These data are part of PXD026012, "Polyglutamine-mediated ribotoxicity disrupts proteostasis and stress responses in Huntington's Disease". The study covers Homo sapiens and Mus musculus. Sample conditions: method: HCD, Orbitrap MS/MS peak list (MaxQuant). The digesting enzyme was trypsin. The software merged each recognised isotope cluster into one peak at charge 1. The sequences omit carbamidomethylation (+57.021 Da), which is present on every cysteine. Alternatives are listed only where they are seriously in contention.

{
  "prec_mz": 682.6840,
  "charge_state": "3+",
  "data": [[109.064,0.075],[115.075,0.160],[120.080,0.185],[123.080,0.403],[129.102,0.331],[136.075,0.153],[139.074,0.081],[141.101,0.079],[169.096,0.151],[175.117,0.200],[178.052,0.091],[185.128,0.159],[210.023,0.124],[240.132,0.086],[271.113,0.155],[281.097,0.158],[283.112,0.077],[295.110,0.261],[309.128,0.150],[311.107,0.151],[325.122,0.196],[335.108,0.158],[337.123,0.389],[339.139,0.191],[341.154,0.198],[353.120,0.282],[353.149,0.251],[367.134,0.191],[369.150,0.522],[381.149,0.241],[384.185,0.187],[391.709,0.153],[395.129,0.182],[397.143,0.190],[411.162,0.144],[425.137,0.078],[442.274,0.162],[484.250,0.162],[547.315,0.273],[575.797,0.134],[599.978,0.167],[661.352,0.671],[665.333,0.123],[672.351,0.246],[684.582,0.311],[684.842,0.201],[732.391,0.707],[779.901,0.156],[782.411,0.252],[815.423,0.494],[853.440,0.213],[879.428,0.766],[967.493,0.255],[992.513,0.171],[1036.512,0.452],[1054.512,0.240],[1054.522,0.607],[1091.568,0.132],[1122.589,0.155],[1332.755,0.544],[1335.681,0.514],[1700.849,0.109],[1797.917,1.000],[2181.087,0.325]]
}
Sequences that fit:
1. VRVSPQDANSLM(+15.99)ANGTLTR	99%
Mods: oxidation on M12
Chemical formula: C83H144N28O30S
Monoisotopic mass: 2045.0324 Da
Error: -1.1 ppm
Matched intensity: 33%
Cleavages seen: 10 of 18
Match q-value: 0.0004
Identified fragments:
b2-NH3 2+: 120.080
y1: 175.117
b7 2+: 391.709
b4: 442.274
b9 2+: 484.250
y5: 547.315
b11-NH3 2+: 575.797
y6: 661.352
y7: 732.391
b7: 782.411
b8: 853.440
y8: 879.428
b9: 967.493
y9: 992.513
b10-H2O: 1036.512
b10: 1054.522